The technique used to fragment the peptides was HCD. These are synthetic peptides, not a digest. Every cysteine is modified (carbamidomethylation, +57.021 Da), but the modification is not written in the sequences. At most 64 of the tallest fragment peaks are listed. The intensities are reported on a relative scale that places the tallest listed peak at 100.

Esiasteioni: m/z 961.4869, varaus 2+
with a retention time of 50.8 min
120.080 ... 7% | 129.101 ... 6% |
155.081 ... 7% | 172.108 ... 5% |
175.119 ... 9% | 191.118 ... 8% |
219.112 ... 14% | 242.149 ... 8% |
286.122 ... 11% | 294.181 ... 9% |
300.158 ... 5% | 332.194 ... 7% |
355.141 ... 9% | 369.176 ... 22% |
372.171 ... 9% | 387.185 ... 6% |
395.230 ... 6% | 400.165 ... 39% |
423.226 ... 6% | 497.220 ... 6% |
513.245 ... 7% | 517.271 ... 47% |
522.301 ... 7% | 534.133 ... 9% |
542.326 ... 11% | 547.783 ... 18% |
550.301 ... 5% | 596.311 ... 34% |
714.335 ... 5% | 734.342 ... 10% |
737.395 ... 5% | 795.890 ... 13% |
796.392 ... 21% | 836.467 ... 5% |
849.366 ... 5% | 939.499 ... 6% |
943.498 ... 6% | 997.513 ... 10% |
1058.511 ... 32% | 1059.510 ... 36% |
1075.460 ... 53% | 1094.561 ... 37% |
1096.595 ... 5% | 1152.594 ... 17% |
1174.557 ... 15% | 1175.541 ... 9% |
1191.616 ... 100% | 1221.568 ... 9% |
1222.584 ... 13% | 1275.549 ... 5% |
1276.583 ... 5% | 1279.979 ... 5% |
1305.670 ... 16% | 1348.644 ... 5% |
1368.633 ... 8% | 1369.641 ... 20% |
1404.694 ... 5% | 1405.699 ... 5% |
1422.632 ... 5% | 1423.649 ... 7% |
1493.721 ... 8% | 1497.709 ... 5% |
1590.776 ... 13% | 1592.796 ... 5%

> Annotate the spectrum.
175.119,y(1)
522.301,y(4)
737.395,y(6)
997.513,y(8)
1094.561,y(9)
547.783,y(9)^2+
1191.616,y(10)
596.311,y(10)^2+
1305.670,y(11)
1493.721,y(13)
1590.776,y(14)
795.890,y(14)^2+
219.112,b(2)
332.194,b(3)
714.335,b(7)-17
191.118,a(2)
286.122,internal PGM
400.165,internal PGMN
497.220,internal PGMNP
120.080,imm(F)
796.392,y(14)^2+ iso1

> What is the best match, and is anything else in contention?
AFLPGMNPPPYSQFLSR
Confidence in the match: 99%

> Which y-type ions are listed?
y1, y4, y6, y8, y9, y10, y11, y13 and y14.